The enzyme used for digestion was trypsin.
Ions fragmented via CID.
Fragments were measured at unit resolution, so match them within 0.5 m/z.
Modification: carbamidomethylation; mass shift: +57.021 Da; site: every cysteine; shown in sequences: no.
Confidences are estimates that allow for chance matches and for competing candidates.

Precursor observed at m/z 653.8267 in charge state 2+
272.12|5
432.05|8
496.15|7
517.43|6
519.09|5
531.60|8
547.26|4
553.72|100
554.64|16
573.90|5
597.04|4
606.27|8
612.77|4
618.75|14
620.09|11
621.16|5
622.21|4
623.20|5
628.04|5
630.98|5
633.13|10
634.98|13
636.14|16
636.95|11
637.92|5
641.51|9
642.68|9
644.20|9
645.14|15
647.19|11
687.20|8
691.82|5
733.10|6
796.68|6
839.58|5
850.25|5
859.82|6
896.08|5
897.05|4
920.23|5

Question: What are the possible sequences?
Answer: AEPIYITSCPR [99%]

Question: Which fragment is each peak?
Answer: 272.12 = y2+ | 432.05 = y3+ | 519.09 = y4+ | 553.72 = y9++ | 618.75 = y10++ | 620.09 = y5+ | 621.16 = y5+ isotope | 687.20 = b6+

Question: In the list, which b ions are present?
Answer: b6.